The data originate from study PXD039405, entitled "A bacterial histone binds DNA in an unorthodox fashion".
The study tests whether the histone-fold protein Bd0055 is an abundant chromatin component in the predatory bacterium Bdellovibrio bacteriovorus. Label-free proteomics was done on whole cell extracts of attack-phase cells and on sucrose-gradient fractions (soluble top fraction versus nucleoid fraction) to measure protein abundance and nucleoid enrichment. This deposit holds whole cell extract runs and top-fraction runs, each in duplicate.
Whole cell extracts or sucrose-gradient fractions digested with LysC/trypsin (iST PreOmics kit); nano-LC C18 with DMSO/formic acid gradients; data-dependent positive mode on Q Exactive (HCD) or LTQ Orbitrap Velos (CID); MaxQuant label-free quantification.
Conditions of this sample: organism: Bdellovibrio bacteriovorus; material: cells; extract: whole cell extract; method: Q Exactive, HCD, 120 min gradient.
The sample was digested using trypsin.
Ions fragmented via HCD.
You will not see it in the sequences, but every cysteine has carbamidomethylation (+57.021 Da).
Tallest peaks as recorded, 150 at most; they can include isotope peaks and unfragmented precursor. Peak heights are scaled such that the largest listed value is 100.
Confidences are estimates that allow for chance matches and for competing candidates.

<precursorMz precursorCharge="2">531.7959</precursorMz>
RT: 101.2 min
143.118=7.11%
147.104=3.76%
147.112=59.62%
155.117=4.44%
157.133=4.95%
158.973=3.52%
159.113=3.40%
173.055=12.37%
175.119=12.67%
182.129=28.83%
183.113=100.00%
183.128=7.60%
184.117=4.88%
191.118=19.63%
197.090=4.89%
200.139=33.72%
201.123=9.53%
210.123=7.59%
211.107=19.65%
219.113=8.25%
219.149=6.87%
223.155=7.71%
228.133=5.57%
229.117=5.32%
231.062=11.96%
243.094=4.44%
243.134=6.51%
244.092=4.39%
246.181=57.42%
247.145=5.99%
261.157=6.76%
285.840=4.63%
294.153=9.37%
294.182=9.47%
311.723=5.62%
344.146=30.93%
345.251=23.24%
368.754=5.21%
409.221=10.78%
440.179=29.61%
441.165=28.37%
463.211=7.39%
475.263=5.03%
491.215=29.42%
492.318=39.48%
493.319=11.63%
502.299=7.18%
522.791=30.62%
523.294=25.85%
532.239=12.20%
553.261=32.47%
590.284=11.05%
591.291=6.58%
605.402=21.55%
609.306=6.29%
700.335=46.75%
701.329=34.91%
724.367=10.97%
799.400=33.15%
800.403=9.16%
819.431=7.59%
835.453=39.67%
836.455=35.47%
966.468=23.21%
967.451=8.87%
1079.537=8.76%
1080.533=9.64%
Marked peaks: 147.11 y(1) +K; 246.18 y(2) +V; 345.25 y(3) +V; 492.32 y(4) +F; 605.40 y(5) +I; 835.45 y(7) +DD; 228.13 b(2) +QV; 409.22 y(7)-H2O(2+); 210.12 b(2)-H2O; 211.11 b(2)-NH3; 440.18 b(4)-H2O; 441.17 b(4)-NH3; 553.26 b(5)-H2O; 700.34 b(6)-H2O; 799.40 b(7)-H2O; 200.14 a(2); 522.79 p-H2O(2+); 201.12 int DI-CO; 219.15 int FV-CO; 229.12 int DI; 231.06 int DD; 247.15 int FV; 261.16 int IF; 344.15 int DDI; 491.22 int DDIF; 493.32 y(4) iso1; 523.29 p-H2O(2+) iso1; 800.40 b(7)-H2O iso1; 836.46 y(7) iso1
Potential peptides: {"QVDDIFVVK": "99%"}
Modifications: none; Elemental formula: C49H79N11O15; Calculated mass: 1061.5757 Da; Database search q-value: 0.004; Source protein: Protein-PII uridylyltransferase (B9G79_09310, A0A1Z3N8I9); Residues: 743-751; Organism: Bdellovibrio bacteriovorus; Observed mass: 1061.577 Da; Order not shown by the fragments: Q1-V2